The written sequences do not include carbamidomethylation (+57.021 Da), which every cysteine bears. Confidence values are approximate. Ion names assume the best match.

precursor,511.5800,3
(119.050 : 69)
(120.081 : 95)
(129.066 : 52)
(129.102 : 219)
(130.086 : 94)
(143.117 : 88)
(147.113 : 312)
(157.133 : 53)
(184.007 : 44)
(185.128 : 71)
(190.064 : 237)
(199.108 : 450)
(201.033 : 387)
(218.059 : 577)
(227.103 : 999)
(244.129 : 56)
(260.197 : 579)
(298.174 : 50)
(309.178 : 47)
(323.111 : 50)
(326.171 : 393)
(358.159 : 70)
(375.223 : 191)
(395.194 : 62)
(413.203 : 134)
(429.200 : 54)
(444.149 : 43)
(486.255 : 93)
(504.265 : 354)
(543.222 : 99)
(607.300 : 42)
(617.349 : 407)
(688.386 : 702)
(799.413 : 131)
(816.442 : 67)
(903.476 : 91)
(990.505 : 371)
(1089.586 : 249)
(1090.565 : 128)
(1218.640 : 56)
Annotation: 147.113 = y1 +K, 260.197 = y2 +L, 375.223 = y3 +D, 504.265 = y4 +E, 617.349 = y5 +L, 309.178 = y5 2+, 688.386 = y6 +A, 816.442 = y7 +Q, 903.476 = y8 +S, 990.505 = y9 +S, 1089.586 = y10 +V, 218.059 = b2 +GC, 444.149 = b4 +PE, 543.222 = b5 +V, 129.102 = y1-H2O, 130.086 = y1-NH3, 486.255 = y4-H2O, 799.413 = y7-NH3, 190.064 = a2, 157.133 = int. AL-CO, 185.128 = int. AL, 199.108 = int. PE-CO, 227.103 = int. PE, 326.171 = int. PEV, 358.159 = int. LED, 413.203 = int. PEVS, 429.200 = int. ALED
Best match: GCPEVSSQALEDLK
Probability: 99%
Chemical formula: C63H105N17O25S
Monoisotopic mass: 1531.7188 Da
Error: -0.4 ppm
Cleavages seen: 11 of 13
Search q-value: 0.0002
Protein: Thrombospondin type 3 repeat-containing protein (SAMN05444388_109118, A0A1M5S404)
Position in protein: 354-367
Organism: Flavobacterium johnsoniae
Neutral mass: 1531.718 Da
Residues whose order the peaks leave open: G1-C2, P3-E4

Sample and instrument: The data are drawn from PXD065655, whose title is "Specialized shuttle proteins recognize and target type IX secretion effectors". The origin of the sample is Flavobacterium johnsoniae. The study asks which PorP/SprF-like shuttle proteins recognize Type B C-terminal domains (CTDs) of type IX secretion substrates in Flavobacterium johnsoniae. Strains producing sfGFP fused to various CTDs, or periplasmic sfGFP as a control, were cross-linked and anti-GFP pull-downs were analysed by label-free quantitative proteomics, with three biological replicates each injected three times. Proteolytic enzyme: trypsin. These spectra were measured on Q Exactive Plus. Note that fragments of known charge are reported as if singly charged.